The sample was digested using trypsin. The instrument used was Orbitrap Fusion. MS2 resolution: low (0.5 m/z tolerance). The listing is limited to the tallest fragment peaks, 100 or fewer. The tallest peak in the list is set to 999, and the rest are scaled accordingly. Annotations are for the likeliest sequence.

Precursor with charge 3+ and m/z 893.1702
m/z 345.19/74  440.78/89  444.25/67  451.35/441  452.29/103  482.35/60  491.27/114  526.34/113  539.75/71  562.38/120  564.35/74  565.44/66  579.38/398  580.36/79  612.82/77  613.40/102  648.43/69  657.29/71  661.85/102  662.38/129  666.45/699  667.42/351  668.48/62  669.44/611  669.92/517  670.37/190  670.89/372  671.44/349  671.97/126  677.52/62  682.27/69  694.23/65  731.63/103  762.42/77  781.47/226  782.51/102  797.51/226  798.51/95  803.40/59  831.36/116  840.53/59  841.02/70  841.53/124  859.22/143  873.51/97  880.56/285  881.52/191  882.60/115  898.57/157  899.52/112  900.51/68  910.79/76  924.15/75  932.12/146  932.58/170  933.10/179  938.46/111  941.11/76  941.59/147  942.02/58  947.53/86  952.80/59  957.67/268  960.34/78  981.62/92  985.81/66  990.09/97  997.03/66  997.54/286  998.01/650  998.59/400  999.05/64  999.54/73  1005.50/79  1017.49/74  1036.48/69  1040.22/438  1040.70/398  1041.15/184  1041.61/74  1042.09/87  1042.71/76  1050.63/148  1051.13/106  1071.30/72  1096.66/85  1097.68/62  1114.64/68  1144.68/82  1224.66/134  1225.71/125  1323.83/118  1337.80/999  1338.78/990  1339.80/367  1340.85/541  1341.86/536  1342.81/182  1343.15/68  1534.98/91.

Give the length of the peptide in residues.
Number of residues: 18.

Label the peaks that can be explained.
451.35 [y1] | 579.38 [y2] | 666.45 [y3] | 797.51 [y4] | 898.57 [y5] | 997.54 [y6] | 1144.68 [y7] | 1340.85 [y9] | 998.59 [y15²⁺] | 682.27 [b3] | 781.47 [b4] | 880.56 [b5] | 981.62 [b6] | 1096.66 [b7] | 1224.66 [b8] | 1337.80 [b9] | 669.44 [b9²⁺] | 841.02 [b12²⁺] | 941.11 [b14²⁺] | 562.38 [y2-NH3] | 648.43 [y3-H2O] | 932.12 [b14-H2O²⁺] | 491.27 [a2 or b6²⁺] | 452.29 [y1 iso1] | 580.36 [y2 iso1] | 667.42 [y3 iso1] | 782.51 [b4 iso1] | 798.51 [y4 iso1] | 1097.68 [b7 iso1] | 1338.78 [b9 iso1] | 1341.86 [y9 iso1]

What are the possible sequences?
(+304.21)-DVYVVTDQIPVFVTMSQK(+304.21)
Assignment confidence: near certain, 99%